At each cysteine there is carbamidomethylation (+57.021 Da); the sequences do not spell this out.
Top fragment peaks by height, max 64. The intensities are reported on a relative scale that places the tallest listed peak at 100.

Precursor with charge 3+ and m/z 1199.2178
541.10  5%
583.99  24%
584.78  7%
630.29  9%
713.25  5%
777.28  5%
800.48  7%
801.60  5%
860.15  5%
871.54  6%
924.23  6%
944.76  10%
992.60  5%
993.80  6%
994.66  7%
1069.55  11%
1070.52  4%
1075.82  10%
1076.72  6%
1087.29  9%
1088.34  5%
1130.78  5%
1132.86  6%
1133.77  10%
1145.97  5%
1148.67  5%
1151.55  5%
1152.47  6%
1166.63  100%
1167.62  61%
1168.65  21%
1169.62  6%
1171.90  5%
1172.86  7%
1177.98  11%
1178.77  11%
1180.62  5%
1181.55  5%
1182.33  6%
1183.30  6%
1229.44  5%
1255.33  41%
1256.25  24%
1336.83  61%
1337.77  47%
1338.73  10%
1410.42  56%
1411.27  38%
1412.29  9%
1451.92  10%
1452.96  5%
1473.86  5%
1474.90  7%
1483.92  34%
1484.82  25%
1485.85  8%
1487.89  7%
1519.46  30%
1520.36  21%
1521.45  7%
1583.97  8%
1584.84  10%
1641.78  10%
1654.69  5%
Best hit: AAGDDEAM(+15.99)FYDEDYVTALEHGLPPTAGLGIGIDR
Probability: 99%
PTMs: oxidation on M8
Formula: C157H235N39O56S
Bonds covered: 13 of 33
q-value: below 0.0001
Precursor neutral mass: 3594.632 Da
Fragment assignments: {"b6-H2O": 541.10, "y12 2+": 583.99, "y6 or b7": 630.29, "b8": 777.28, "y8": 800.48, "y8 isotope": 801.60, "y9": 871.54, "b9": 924.23, "y19 2+": 944.76, "y11": 1069.55, "y11 isotope": 1070.52, "y21 2+": 1075.82, "b10": 1087.29, "b10 isotope": 1088.34, "b20 2+": 1130.78, "y12-H2O": 1148.67, "y12": 1166.63, "y12 isotope": 1167.62, "y24 2+": 1255.33, "y14 or y25 2+": 1336.83, "y26 2+": 1410.42, "y15": 1473.86, "y27 2+ or b28 2+": 1483.92, "y28 2+": 1519.46, "y29 2+": 1583.97, "y16-H2O": 1584.84}

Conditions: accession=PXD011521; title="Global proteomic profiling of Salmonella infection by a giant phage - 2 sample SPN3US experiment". Peptides were generated by digestion with trypsin. Measurements were performed with LTQ Orbitrap Velos as the instrument. Fragments were measured at unit resolution, so match them within 0.5 m/z.